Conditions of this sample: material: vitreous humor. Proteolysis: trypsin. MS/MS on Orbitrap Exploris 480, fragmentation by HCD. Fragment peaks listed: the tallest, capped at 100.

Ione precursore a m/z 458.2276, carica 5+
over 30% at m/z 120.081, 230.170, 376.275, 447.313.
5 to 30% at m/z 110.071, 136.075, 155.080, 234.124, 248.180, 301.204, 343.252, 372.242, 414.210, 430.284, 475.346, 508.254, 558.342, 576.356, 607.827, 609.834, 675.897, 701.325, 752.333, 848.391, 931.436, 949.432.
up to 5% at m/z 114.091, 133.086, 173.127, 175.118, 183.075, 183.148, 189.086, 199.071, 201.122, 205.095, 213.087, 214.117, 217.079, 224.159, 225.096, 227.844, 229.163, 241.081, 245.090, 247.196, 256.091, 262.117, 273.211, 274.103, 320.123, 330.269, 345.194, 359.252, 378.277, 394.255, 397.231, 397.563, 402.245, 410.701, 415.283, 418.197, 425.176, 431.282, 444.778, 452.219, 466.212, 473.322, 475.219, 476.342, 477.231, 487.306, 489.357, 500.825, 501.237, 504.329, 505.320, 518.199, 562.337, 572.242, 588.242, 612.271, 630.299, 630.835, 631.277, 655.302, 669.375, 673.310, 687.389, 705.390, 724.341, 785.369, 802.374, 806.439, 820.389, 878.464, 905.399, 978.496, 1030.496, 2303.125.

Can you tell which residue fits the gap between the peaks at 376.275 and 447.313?
Gap: 71.038 | Match: alanine (A) | Residue mass: 71.037

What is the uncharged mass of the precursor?
Multiplying (m/z − 1.00728) by 5 gives a neutral mass of 2286.102 Da.

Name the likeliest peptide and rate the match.
LYHSEAFTVNFGDTEEAK(tmt)
Match probability: 99%

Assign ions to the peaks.
m/z 376.275: y1
m/z 120.081: Imm-F
m/z 447.313: y2
m/z 230.170: tag ion
m/z 576.356: y3
m/z 701.325: b6
m/z 110.071: Imm-H
m/z 848.391: b7
m/z 234.124: int. NF-CO
m/z 931.436: b8-H2O
m/z 558.342: y3-H2O
m/z 414.210: b3
m/z 136.075: Imm-Y
m/z 430.284: y2-NH3
m/z 949.432: b8
m/z 262.117: int. NF
m/z 705.390: y4
m/z 173.127: int. TV-CO
m/z 320.123: int. FGD
m/z 630.299: b5
m/z 256.091: int. GDT-H2O
m/z 466.212: b8-H2O++
m/z 655.302: b11++
m/z 199.071: int. SE-H2O
m/z 225.096: int. HS
m/z 224.159: y2++
m/z 978.496: y7
m/z 612.271: b5-H2O
m/z 475.219: b8++
m/z 501.237: b4
m/z 205.095: int. FG
m/z 1030.496: b9-H2O
m/z 217.079: int. SE
m/z 359.252: y1-NH3
m/z 425.176: int. HSEA
m/z 274.103: int. GDT
m/z 189.086: int. SE-CO
m/z 806.439: y5
m/z 687.389: y4-H2O
m/z 214.117: int. VN
m/z 785.369: y12-NH3++
m/z 201.122: int. TV